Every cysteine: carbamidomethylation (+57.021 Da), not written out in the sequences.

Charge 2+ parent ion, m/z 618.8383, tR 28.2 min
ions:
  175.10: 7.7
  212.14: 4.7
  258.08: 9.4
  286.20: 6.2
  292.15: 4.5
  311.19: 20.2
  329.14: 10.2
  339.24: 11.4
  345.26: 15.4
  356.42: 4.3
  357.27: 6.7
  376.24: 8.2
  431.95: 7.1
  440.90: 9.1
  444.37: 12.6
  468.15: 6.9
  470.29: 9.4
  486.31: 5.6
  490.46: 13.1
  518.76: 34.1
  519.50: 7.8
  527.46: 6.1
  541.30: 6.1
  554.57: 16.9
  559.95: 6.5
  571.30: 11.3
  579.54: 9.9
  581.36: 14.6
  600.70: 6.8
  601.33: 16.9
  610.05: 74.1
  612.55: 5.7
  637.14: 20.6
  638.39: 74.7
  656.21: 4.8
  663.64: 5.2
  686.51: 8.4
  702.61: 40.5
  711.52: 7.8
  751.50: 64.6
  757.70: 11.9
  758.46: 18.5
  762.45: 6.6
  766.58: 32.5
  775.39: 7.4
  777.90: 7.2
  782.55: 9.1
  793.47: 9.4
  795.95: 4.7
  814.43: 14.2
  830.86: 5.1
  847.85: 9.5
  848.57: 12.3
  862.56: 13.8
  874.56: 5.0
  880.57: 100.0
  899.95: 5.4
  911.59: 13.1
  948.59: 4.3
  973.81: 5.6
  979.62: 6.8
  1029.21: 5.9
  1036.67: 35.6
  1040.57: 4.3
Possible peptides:
1) EAGVELGHVGIR - 99%
PTMs: none | Formula: C53H89N17O17 | Bonds covered: 10 of 11 | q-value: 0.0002 | Order taken from the database: G10-I11
Peak assignments: {"880.57": "y8", "638.39": "y6", "610.05": "p-H2O++", "751.50": "y7", "1036.67": "y10", "518.76": "y10++", "554.57": "y11++", "345.26": "y3", "581.36": "y5", "862.56": "y8-H2O", "490.46": "y9++", "444.37": "y4", "339.24": "b4-H2O", "571.30": "a6", "329.14": "a4", "258.08": "b3", "793.47": "b8", "440.90": "y8++", "376.24": "y7++", "175.10": "y1", "775.39": "b8-H2O", "468.15": "b5-H2O", "979.62": "y9", "357.27": "b4", "486.31": "b5", "874.56": "b9-H2O", "656.21": "b7"}

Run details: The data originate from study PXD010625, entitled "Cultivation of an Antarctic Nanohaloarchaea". Sample details: run type: fraction series; organism: Candidatus Nanohaloarchaeum antarcticus with Halorubrum lacusprofundi (enrichment co-culture); material: cells (whole cell protein extract); extract: SDS-PAGE gel slice, in-gel trypsin digest; fraction: gel slice below 52 kDa. The proteins were cleaved with trypsin. Recorded on Orbitrap Fusion Lumos. Fragment m/z values are accurate only to about 0.5.